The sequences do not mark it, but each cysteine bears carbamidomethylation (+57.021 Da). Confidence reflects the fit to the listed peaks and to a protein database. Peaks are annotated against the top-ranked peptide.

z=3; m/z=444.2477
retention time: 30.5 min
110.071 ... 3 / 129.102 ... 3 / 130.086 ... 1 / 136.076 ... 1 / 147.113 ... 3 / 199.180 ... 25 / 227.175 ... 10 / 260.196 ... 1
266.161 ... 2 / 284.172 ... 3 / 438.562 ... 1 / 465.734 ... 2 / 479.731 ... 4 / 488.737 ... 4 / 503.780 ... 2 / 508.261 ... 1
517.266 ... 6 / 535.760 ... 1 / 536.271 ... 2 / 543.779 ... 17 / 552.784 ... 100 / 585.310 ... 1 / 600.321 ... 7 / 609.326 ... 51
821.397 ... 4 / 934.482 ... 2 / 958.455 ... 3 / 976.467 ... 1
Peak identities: y1 +K at 147.113 | y2 +H at 284.172 | y8 2+ at 517.266 | y9 2+ +A at 552.784 | y10 2+ +L at 609.326 | b2 +IL at 227.175 | y1-H2O at 129.102 | y1-NH3 at 130.086 | y2-H2O at 266.161 | y8-H2O 2+ at 508.261 | y9-H2O 2+ at 543.779 | y10-H2O 2+ at 600.321 | a2 at 199.180 | immonium H at 110.071
Putative IDs:
1. ILASFREMVHK, very high
Theoretical neutral mass: 1329.7227 Da; Error: -1.1 ppm; Cleavages seen: 5 of 10; Neutral mass: 1329.721 Da; Stretches of unproven order: S4-V9

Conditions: Sample conditions: run type: standard. Peptide fragmentation: HCD. Material: synthetic peptides.